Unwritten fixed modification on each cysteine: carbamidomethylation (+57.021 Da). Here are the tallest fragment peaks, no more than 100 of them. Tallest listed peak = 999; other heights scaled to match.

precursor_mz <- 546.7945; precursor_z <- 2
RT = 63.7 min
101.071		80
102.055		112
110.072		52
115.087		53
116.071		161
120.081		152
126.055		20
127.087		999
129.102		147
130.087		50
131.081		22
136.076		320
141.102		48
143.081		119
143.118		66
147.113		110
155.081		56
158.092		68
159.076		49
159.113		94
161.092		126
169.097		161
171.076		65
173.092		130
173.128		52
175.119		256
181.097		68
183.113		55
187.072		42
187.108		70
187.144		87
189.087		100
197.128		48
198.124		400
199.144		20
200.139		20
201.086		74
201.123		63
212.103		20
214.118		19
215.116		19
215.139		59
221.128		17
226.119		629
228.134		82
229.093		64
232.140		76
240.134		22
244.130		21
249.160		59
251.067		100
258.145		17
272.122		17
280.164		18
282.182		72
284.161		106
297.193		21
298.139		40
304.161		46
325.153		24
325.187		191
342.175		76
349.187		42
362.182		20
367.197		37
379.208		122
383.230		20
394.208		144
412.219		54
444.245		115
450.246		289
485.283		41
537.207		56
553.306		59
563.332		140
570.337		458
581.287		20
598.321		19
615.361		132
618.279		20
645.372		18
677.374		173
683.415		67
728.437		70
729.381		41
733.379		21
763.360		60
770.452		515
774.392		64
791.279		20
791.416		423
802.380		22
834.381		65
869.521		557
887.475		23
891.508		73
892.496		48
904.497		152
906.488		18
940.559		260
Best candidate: STINNLAFGR (prob. 99%)
Elemental formula: C47H77N15O15 | Calculated monoisotopic mass: 1091.5724 Da | Intensity explained: 24% | Bond coverage: 8 of 9 | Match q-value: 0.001 | Termini: one end was not made by the enzyme
Peak annotations:
791.416: y7
450.246: y4
175.119: y1
677.374: y6
120.081: Imm-F
904.497: y8
563.332: y5
161.092: a2
379.208: y3
444.245: y8-NH3++
284.161: b3-H2O
189.087: b2
232.140: y2
342.175: internal INN
158.092: y1-NH3
171.076: b2-H2O
774.392: y7-NH3
887.475: y8-NH3
362.182: y3-NH3
215.116: y2-NH3

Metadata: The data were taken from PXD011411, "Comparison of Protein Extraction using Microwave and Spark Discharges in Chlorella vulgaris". Material from Chlorella vulgaris was analysed. Experimental condition: material: whole cells; treatment: spark discharge; extract: pellet; time: directly processed. Digestion was done with trypsin. These are HCD spectra acquired on Q Exactive.